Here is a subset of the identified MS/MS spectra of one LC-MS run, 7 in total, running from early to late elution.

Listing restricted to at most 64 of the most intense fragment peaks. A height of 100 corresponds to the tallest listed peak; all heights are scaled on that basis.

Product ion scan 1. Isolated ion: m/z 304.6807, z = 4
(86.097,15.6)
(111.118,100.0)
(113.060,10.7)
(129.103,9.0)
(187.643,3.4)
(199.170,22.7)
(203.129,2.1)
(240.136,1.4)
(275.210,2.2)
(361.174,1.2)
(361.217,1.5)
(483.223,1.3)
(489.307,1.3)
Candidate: IEKENLDVKK
Assignment confidence: probable
Error: +5.4 ppm
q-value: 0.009
Annotation:
(86.097,15.6) (L/I immonium)
(111.118,100.0) (?)
(113.060,10.7) (?)
(129.103,9.0) (y1-H2O)
(187.643,3.4) (y3²⁺)
(199.170,22.7) (?)
(203.129,2.1) (?)
(240.136,1.4) (?)
(275.210,2.2) (y2)
(361.174,1.2) (?)
(361.217,1.5) (?)
(483.223,1.3) (?)
(489.307,1.3) (y4)

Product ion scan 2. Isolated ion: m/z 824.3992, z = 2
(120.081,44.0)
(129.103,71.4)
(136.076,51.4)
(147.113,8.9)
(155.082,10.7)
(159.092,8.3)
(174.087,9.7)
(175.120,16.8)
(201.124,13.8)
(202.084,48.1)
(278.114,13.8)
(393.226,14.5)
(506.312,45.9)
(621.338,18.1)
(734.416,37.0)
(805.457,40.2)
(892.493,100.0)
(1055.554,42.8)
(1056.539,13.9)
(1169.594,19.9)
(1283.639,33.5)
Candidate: SNYNNYSALDIFAR
Assignment confidence: confident
Error: +9.1 ppm
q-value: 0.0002
Annotation:
(120.081,44.0) (F immonium)
(129.103,71.4) (?)
(136.076,51.4) (Y immonium)
(147.113,8.9) (?)
(155.082,10.7) (?)
(159.092,8.3) (?)
(174.087,9.7) (a2)
(175.120,16.8) (y1)
(201.124,13.8) (?)
(202.084,48.1) (b2)
(278.114,13.8) (internal-NY)
(393.226,14.5) (y3)
(506.312,45.9) (y4)
(621.338,18.1) (y5)
(734.416,37.0) (y6)
(805.457,40.2) (y7)
(892.493,100.0) (y8)
(1055.554,42.8) (y9)
(1056.539,13.9) (?)
(1169.594,19.9) (y10)
(1283.639,33.5) (y11)

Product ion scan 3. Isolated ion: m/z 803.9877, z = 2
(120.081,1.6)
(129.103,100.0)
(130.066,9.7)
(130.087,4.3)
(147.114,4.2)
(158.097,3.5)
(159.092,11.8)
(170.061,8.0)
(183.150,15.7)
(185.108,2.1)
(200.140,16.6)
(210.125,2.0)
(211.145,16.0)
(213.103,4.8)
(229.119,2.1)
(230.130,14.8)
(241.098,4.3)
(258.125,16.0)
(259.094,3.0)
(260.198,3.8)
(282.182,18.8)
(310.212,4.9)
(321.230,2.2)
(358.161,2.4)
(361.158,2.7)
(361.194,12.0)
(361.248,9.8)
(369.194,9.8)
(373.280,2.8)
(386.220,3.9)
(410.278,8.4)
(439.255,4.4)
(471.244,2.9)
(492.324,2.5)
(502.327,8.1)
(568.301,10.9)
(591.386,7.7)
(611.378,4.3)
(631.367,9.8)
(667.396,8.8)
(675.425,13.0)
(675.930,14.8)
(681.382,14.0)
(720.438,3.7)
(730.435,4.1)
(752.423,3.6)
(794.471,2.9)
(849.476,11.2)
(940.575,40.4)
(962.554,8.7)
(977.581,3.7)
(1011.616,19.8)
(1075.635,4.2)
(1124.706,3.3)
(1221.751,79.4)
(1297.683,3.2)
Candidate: WAKPLAPIVEELLK
Assignment confidence: confident
Error: +7.1 ppm
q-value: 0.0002
Annotation:
(120.081,1.6) (?)
(129.103,100.0) (y1-H2O)
(130.066,9.7) (?)
(130.087,4.3) (y1-NH3)
(147.114,4.2) (y1)
(158.097,3.5) (?)
(159.092,11.8) (W immonium)
(170.061,8.0) (?)
(183.150,15.7) (internal-PL-CO)
(185.108,2.1) (?)
(200.140,16.6) (internal-AK)
(210.125,2.0) (?)
(211.145,16.0) (internal-PL)
(213.103,4.8) (?)
(229.119,2.1) (internal-VE)
(230.130,14.8) (a2)
(241.098,4.3) (?)
(258.125,16.0) (b2)
(259.094,3.0) (internal-EE)
(260.198,3.8) (y2)
(282.182,18.8) (internal-PLA)
(310.212,4.9) (internal-PIV)
(321.230,2.2) (?)
(358.161,2.4) (internal-VEE)
(361.158,2.7) (?)
(361.194,12.0) (?)
(361.248,9.8) (?)
(369.194,9.8) (b3-NH3)
(373.280,2.8) (y3)
(386.220,3.9) (b3)
(410.278,8.4) (internal-AKPL)
(439.255,4.4) (internal-PIVE)
(471.244,2.9) (internal-IVEE)
(492.324,2.5) (internal-PLAPI)
(502.327,8.1) (y4)
(568.301,10.9) (internal-PIVEE)
(591.386,7.7) (internal-PLAPIV)
(611.378,4.3) (y11²⁺)
(631.367,9.8) (y5)
(667.396,8.8) (b6)
(675.425,13.0) (y12²⁺)
(675.930,14.8) (y12²⁺ isotope)
(681.382,14.0) (internal-PIVEEL)
(720.438,3.7) (?)
(730.435,4.1) (y6)
(752.423,3.6) (?)
(794.471,2.9) (?)
(849.476,11.2) (?)
(940.575,40.4) (y8)
(962.554,8.7) (?)
(977.581,3.7) (?)
(1011.616,19.8) (y9)
(1075.635,4.2) (?)
(1124.706,3.3) (y10)
(1221.751,79.4) (y11)
(1297.683,3.2) (?)

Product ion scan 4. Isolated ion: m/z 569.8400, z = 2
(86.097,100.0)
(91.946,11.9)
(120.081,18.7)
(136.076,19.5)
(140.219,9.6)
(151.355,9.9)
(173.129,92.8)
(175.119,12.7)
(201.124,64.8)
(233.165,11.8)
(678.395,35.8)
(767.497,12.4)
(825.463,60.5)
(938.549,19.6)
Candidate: SLLFNLLYR
Assignment confidence: confident
Error: +9.5 ppm
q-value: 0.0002
Annotation:
(86.097,100.0) (L/I immonium)
(91.946,11.9) (?)
(120.081,18.7) (F immonium)
(136.076,19.5) (Y immonium)
(140.219,9.6) (?)
(151.355,9.9) (?)
(173.129,92.8) (a2)
(175.119,12.7) (y1)
(201.124,64.8) (b2)
(233.165,11.8) (?)
(678.395,35.8) (y5)
(767.497,12.4) (?)
(825.463,60.5) (y6)
(938.549,19.6) (y7)

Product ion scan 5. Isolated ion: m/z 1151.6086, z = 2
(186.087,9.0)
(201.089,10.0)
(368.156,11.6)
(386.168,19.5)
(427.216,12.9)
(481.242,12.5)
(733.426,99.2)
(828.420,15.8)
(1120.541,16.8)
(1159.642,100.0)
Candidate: EAANIVTESEVPITDPTQFIK
Assignment confidence: probable
Error: +12.4 ppm
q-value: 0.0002
Annotation:
(186.087,9.0) (internal-AN)
(201.089,10.0) (b2)
(368.156,11.6) (b4-H2O)
(386.168,19.5) (b4)
(427.216,12.9) (?)
(481.242,12.5) (b5-H2O)
(733.426,99.2) (y6)
(828.420,15.8) (b8)
(1120.541,16.8) (?)
(1159.642,100.0) (y10)

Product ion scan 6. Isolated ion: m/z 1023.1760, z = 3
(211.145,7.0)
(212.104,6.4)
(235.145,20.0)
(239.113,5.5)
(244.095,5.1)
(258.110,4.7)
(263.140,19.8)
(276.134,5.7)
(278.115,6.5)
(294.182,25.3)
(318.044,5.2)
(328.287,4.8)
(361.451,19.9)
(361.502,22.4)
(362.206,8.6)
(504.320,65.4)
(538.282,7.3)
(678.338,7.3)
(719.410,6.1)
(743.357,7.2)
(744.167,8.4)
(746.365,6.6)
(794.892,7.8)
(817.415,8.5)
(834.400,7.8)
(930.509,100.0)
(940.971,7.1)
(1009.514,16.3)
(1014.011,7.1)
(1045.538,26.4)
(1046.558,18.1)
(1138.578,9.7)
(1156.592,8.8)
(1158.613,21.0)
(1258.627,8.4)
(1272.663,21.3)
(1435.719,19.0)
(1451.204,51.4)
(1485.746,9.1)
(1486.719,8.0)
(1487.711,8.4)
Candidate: IWTHPSISSFTNNFYNLDPNSQPIFK
Assignment confidence: probable
Error: +6.1 ppm
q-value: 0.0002
Annotation:
(211.145,7.0) (internal-PI)
(212.104,6.4) (internal-PN)
(235.145,20.0) (?)
(239.113,5.5) (internal-TH)
(244.095,5.1) (?)
(258.110,4.7) (?)
(263.140,19.8) (?)
(276.134,5.7) (?)
(278.115,6.5) (internal-YN)
(294.182,25.3) (y2)
(318.044,5.2) (?)
(328.287,4.8) (?)
(361.451,19.9) (?)
(361.502,22.4) (?)
(362.206,8.6) (?)
(504.320,65.4) (y4)
(538.282,7.3) (b4)
(678.338,7.3) (?)
(719.410,6.1) (y6)
(743.357,7.2) (b13²⁺)
(744.167,8.4) (?)
(746.365,6.6) (?)
(794.892,7.8) (?)
(817.415,8.5) (?)
(834.400,7.8) (?)
(930.509,100.0) (y8)
(940.971,7.1) (?)
(1009.514,16.3) (b9)
(1014.011,7.1) (?)
(1045.538,26.4) (y9)
(1046.558,18.1) (?)
(1138.578,9.7) (b10-H2O)
(1156.592,8.8) (b10)
(1158.613,21.0) (y10)
(1258.627,8.4) (?)
(1272.663,21.3) (y11)
(1435.719,19.0) (y12)
(1451.204,51.4) (?)
(1485.746,9.1) (?)
(1486.719,8.0) (?)
(1487.711,8.4) (?)

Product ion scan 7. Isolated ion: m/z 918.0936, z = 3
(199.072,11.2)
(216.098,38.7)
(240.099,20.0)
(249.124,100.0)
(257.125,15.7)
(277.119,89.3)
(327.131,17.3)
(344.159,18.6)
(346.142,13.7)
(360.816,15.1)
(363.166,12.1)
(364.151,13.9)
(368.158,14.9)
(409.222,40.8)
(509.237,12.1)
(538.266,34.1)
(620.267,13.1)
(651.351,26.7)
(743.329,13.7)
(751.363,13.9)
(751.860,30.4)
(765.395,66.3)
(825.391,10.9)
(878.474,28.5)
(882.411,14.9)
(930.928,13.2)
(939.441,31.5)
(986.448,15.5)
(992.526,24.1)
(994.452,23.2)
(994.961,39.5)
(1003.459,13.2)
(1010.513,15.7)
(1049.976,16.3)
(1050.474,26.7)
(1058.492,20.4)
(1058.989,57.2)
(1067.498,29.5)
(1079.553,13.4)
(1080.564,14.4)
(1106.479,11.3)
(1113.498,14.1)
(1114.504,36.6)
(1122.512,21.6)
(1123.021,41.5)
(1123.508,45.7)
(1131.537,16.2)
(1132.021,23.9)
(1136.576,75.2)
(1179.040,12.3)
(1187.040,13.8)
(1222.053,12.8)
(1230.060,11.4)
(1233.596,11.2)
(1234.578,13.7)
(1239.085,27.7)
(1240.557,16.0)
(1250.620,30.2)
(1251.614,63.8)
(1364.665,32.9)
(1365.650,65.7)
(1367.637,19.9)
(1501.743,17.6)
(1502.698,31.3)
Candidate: FESQQQQNNFHNNGSNINLESFR
Assignment confidence: confident
Error: +7.4 ppm
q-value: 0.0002
Annotation:
(199.072,11.2) (?)
(216.098,38.7) (internal-SQ)
(240.099,20.0) (?)
(249.124,100.0) (a2)
(257.125,15.7) (internal-QQ)
(277.119,89.3) (b2)
(327.131,17.3) (?)
(344.159,18.6) (internal-SQQ)
(346.142,13.7) (b3-H2O)
(360.816,15.1) (?)
(363.166,12.1) (?)
(364.151,13.9) (b3)
(368.158,14.9) (?)
(409.222,40.8) (y3)
(509.237,12.1) (?)
(538.266,34.1) (y4)
(620.267,13.1) (b5)
(651.351,26.7) (y5)
(743.329,13.7) (?)
(751.363,13.9) (y13²⁺)
(751.860,30.4) (?)
(765.395,66.3) (y6)
(825.391,10.9) (?)
(878.474,28.5) (y7)
(882.411,14.9) (?)
(930.928,13.2) (?)
(939.441,31.5) (?)
(986.448,15.5) (?)
(992.526,24.1) (y8)
(994.452,23.2) (b17²⁺)
(994.961,39.5) (b17²⁺ isotope)
(1003.459,13.2) (?)
(1010.513,15.7) (?)
(1049.976,16.3) (?)
(1050.474,26.7) (?)
(1058.492,20.4) (y18-NH3²⁺)
(1058.989,57.2) (?)
(1067.498,29.5) (?)
(1079.553,13.4) (y9)
(1080.564,14.4) (y9 isotope)
(1106.479,11.3) (?)
(1113.498,14.1) (?)
(1114.504,36.6) (?)
(1122.512,21.6) (y19-NH3²⁺)
(1123.021,41.5) (y19-NH3²⁺ isotope)
(1123.508,45.7) (?)
(1131.537,16.2) (?)
(1132.021,23.9) (?)
(1136.576,75.2) (y10)
(1179.040,12.3) (?)
(1187.040,13.8) (?)
(1222.053,12.8) (?)
(1230.060,11.4) (y21-NH3²⁺)
(1233.596,11.2) (y11-NH3)
(1234.578,13.7) (?)
(1239.085,27.7) (?)
(1240.557,16.0) (?)
(1250.620,30.2) (y11)
(1251.614,63.8) (?)
(1364.665,32.9) (y12)
(1365.650,65.7) (?)
(1367.637,19.9) (?)
(1501.743,17.6) (?)
(1502.698,31.3) (?)

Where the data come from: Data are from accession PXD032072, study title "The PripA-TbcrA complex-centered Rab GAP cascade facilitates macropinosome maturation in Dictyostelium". The specimen is from Dictyostelium discoideum. The protease used was trypsin. Spectra from Q Exactive, fragmentation method HCD.